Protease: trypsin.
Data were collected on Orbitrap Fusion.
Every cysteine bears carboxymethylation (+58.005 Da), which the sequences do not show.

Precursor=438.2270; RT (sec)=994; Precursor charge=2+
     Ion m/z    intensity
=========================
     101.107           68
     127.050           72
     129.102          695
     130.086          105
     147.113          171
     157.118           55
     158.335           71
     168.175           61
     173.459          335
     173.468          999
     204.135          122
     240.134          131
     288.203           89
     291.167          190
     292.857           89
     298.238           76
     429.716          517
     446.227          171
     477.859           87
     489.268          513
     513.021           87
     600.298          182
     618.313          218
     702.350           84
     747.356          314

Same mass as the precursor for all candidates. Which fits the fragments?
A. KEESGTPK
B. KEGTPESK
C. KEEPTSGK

Option C, KEEPTSGK. The b and y ions that match come to 4 for A, 3 for B and 6 for C.

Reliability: almost certain, 99%
Peak assignments: 101.107 (a(1)+); 129.102 (y(1)-H2O+); 130.086 (y(1)-NH3+); 147.113 (y(1)+); 204.135 (y(2)+); 240.134 (b(2)-H2O+); 291.167 (y(3)+); 429.716 (prec-NH3++); 489.268 (y(5)+); 600.298 (y(6)-H2O+); 618.313 (y(6)+); 747.356 (y(7)+)